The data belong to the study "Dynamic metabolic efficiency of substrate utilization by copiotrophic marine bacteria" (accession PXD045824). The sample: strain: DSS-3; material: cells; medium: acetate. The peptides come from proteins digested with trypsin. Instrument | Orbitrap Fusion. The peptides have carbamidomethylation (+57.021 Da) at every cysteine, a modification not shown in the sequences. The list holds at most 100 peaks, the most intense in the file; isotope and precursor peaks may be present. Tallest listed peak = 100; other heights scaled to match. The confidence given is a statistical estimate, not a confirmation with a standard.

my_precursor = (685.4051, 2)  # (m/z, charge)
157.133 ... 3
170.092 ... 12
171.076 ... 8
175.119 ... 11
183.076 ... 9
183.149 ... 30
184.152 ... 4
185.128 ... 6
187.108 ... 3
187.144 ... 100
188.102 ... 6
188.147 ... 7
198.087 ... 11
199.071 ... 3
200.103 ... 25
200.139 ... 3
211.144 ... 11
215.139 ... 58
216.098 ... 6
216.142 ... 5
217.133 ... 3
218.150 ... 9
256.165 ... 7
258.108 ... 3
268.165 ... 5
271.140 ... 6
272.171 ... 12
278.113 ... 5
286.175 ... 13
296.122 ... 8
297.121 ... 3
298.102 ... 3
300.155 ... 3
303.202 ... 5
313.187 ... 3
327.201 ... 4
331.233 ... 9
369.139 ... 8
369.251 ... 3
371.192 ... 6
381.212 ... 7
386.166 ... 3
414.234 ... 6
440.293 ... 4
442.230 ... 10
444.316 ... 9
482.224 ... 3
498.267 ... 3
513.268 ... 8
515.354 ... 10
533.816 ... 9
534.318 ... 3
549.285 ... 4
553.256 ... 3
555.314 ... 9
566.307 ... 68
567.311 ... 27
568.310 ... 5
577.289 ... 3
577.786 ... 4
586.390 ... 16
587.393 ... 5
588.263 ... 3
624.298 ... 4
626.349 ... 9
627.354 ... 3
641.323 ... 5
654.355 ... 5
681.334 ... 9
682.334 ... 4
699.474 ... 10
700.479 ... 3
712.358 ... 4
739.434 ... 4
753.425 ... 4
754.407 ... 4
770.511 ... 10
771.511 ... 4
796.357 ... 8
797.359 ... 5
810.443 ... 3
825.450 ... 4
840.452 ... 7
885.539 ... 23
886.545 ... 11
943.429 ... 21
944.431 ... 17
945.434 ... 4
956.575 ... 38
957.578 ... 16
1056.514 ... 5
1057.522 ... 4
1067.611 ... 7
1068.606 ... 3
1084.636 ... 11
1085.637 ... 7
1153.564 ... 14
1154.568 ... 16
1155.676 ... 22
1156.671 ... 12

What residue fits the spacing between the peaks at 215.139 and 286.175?
The two peaks differ by 71.036; this matches alanine (A), residue mass 71.037.

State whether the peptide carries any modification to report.
No reportable modification.

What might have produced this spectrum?
TLAQADALAALLAK
Reliability: 99%
Alternatives: nothing close

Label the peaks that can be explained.
ion	m/z
LA-CO internal	157.133
LA internal	185.128
a2	187.144
a2 iso1	188.147
AQ internal	200.103
y2-H2O	200.139
b2	215.139
b2 iso1	216.142
y2	218.150
ALA internal	256.165
ADA internal	258.108
b3-H2O	268.165
AQA internal	271.140
b3	286.175
DAL internal	300.155
LAQ internal	313.187
ALAA internal	327.201
y3	331.233
LAAL internal	369.251
ADAL internal	371.192
AQAD internal	386.166
b4	414.234
y4	444.316
y5	515.354
y11-H2O++	533.816
y11-H2O++ iso1	534.318
y6	586.390
y6 iso1	587.393
y7	699.474
y7 iso1	700.479
y8	770.511
y8 iso1	771.511
y9	885.539
y9 iso1	886.545
y10	956.575
y10 iso1	957.578
y11-NH3	1067.611
y11-NH3 iso1	1068.606
y11	1084.636
y11 iso1	1085.637
y12	1155.676
y12 iso1	1156.671
Likely interfering peptide: QSPIFDDPFFR/2 at m/z 684.83, with y1 175.119, b2 216.098, y4 566.307, y5 681.334, y6 796.357, y7 943.429, y8 1056.514, y9 1153.564